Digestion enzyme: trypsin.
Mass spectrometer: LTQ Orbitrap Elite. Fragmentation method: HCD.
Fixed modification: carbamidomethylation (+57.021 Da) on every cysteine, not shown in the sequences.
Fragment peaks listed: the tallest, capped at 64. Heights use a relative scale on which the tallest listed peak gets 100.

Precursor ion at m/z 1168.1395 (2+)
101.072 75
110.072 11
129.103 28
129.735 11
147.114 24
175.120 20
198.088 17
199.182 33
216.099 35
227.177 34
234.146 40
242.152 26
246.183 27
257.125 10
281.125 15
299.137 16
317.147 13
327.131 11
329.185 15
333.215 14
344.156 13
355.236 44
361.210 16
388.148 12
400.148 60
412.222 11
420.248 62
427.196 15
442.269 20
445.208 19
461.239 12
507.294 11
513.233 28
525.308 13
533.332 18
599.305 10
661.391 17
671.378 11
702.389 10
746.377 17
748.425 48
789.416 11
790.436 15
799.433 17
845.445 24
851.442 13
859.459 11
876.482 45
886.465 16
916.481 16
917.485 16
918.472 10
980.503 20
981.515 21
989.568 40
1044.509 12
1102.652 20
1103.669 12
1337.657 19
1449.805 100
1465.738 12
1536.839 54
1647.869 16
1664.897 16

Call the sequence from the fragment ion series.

The precursor's neutral mass is 2334.264 Da, given m/z 1168.1395 and charge 2+.

y ladder, read from the C-terminal end, beginning with water plus a proton (19.018):
y1 147.114: +128.096 = K
y2 234.146: +87.032 = S
y3 333.215: +99.069 = V
y4 420.248: +87.033 = S
y5 533.332: +113.084 = L/I
y6 661.391: +128.059 = Q
y7 748.425: +87.034 = S
y8 876.482: +128.057 = Q
y9 989.568: +113.086 = L/I
y10 1102.652: +113.084 = L/I
y ion 1449.805: +347.153 = an unassigned stretch
y ion 1536.839: +87.034 = S
y ion 1664.897: +128.058 = Q
Spacing between the final y ion and MH+: 670.37 = an unassigned stretch

b ions: N-terminus first, starting mass one proton (1.007):
b2 227.177: +226.170 = a mass that would fit L/I + L/I
b3 355.236: +128.059 = Q
b4 442.269: +87.033 = S
b6 671.378: +229.109 = possibly Q + T (order not shown)
b7 799.433: +128.055 = Q
b8 886.465: +87.032 = S

These steps get as far as (226.170 Da)QS(229.109 Da)QS(347.153 Da)LLQSQLSVSK, leaving the gaps open. L is written for L/I.

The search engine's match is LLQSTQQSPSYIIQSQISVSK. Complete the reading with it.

226.170: LL, 226.168 by calculation
229.109: TQ, 229.106 by calculation
347.153: PSY, 347.148 by calculation
The peptide's calculated mass is 2334.243 Da.

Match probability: 0.99
Annotation:
1449.805  y13
101.072  immonium Q
420.248  y4
1536.839  y14
748.425  y7
876.482  y8
355.236  b3
234.146  y2
989.568  y9
216.099  internal QS
227.177  b2
199.182  a2
129.103  y1-H2O
242.152  internal LQ
147.114  y1
442.269  b4
1102.652  y10
445.208  internal QSTQ
533.332  y5
198.088  internal QS-H2O
661.391  y6
799.433  b7
1647.869  y15-NH3
1664.897  y15
299.137  internal QST-H2O
886.465  b8
329.185  internal LQS
333.215  y3
525.308  b5-H2O
344.156  internal QQS
317.147  internal QST
461.239  internal PSYI
671.378  b6
859.459  y8-NH3
257.125  internal QQ
702.389  internal PSYIIQ